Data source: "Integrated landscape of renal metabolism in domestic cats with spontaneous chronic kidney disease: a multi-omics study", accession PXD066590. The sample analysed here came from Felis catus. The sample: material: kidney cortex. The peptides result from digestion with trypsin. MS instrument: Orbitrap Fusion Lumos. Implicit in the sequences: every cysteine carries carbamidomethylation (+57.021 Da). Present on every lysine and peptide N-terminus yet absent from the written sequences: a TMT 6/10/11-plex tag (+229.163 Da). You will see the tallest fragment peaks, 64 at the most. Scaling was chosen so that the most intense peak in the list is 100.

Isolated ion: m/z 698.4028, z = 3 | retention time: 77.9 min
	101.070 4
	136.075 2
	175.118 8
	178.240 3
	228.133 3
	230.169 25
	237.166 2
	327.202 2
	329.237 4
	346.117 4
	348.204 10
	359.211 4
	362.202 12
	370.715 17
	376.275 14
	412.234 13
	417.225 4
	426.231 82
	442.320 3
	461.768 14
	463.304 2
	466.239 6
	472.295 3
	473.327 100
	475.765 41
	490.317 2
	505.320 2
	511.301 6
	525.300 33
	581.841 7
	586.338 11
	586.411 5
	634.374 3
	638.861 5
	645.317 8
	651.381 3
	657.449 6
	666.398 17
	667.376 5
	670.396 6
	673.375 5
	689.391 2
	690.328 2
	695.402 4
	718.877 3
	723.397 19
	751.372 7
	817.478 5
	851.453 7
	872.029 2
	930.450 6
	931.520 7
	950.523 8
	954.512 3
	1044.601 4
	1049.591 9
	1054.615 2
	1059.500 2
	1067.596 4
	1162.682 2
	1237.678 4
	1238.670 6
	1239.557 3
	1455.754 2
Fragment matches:
- y1, 376.275
- y2, 473.327
- y2^2, 237.166
- y3, 586.411
- y4, 657.449
- y5, 817.478
- y6, 931.520
- y7, 1044.601
- b3, 586.338
- b4, 723.397
- b4^2, 362.202
- b5, 851.453
- b5^2, 426.231
- b6, 950.523
- b6^2, 475.765
- b7, 1049.591
- b7^2, 525.300
- b8, 1162.682
- b8^2, 581.841
- b9^2, 638.861
- b10^2, 718.877
- b5-H2O^2, 417.225
- a4, 695.402
- internal QV, 228.133
- internal QVV, 327.202
- internal NCA, 346.117
- imm Q, 101.070
- intact tag, 230.169
Sequences that fit:
1. IQDHQVVINCAIPK | 0.99
Monoisotopic mass: 2092.1869 Da
Share of listed intensity explained: 69%
Bond coverage: 11 of 13
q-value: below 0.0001
Protein: WH1 domain-containing protein (SCAF4, A0ABI7WMZ6)
Protein positions: 477-490
Organism: Felis catus
Precursor neutral mass: 2092.187 Da
Residues the ladder does not order: I1-D3
Likely co-fragmented peptide: WNDGLDQYR [z=2] - y1 175.118, y3 466.239, b3 645.317, y6 751.372, b6 930.450